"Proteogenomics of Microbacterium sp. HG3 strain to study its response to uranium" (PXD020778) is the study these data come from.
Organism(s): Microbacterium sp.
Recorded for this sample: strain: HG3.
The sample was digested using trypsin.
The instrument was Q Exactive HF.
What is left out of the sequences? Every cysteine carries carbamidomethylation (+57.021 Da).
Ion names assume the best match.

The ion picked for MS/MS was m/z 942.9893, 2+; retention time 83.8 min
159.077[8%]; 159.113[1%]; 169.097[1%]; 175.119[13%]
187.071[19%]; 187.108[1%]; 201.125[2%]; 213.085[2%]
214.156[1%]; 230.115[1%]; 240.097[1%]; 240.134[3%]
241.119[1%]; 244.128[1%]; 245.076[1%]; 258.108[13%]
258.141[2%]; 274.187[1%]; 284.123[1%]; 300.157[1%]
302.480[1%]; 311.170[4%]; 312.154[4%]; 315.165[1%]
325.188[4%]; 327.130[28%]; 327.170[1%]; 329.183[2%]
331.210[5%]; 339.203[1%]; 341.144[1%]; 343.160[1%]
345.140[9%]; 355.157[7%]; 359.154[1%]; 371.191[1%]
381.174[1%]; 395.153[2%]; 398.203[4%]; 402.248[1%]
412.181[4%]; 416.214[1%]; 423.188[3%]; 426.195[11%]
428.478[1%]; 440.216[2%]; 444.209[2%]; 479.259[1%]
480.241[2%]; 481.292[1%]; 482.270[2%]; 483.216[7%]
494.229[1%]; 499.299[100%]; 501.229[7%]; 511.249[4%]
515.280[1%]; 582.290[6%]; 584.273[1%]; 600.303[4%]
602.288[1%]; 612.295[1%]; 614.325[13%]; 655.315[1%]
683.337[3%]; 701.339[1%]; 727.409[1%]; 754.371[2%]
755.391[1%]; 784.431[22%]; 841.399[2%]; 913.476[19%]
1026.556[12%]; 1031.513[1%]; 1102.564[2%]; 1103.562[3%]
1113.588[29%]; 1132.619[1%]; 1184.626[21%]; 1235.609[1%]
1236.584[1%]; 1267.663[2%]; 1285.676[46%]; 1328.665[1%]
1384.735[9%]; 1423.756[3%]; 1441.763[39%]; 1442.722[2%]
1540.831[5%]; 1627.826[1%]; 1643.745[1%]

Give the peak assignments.
175.119  y1
274.187  y2
331.210  y3
402.248  y4
499.299  y5
614.325  y6
727.409  y7
784.431  y8
913.476  y9
1026.556  y10
1113.588  y11
1184.626  y12
1285.676  y13
1384.735  y14
1441.763  y15
1540.831  y16
187.071  b2
258.108  b3
345.140  b4
444.209  b5
501.229  b6
600.303  b7
701.339  b8
482.270  y5-NH3
1267.663  y13-H2O
1423.756  y15-H2O
240.097  b3-H2O
327.130  b4-H2O
426.195  b5-H2O
483.216  b6-H2O
582.290  b7-H2O
683.337  b8-H2O
754.371  b9-H2O
841.399  b10-H2O
159.077  a2
230.115  a3
416.214  a5
159.113  int SV-CO
169.097  int PA
187.108  int SV
201.125  int VT
213.085  int DP
244.128  int SVG
284.123  int DPA
300.157  int LEG
315.165  int ASVG
325.188  int PAGV
329.183  int AASV
341.144  int DPAG

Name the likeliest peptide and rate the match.
DAASVGVTASLEGIDPAGVR (prob. 99%)

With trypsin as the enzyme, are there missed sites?
There are none.